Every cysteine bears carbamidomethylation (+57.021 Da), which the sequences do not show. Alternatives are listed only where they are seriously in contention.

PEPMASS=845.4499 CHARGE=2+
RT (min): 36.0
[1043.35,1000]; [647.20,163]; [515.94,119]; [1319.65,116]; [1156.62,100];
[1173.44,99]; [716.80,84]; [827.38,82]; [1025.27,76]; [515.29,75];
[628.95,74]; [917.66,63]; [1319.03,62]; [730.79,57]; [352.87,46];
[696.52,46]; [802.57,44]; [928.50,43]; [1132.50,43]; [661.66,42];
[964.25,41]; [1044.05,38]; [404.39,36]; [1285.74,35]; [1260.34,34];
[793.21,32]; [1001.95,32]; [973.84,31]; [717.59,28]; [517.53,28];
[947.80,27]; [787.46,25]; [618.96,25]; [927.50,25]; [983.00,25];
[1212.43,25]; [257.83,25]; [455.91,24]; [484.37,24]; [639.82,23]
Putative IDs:
1) EQIYLPDTNVLQTR: 99%
Error: +7.0 ppm | Intensity explained: 58% | Measured neutral mass: 1688.885 Da | Order not fixed by the main ion series: E1-Q2, P6-V10, Q12-R14
Marked peaks: y9 1043.35 | b5 647.20 | b4-H2O 515.94 | y11 1319.65 | y10 1156.62 | b10 1173.44 | y12++ 716.80 | y8-H2O 928.50 | y3 404.39

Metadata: Proteins were cut into peptides with trypsin. Acquisition details: instrument LTQ Orbitrap, fragmentation CID. Fragments were measured at unit resolution, so match them within 0.5 m/z.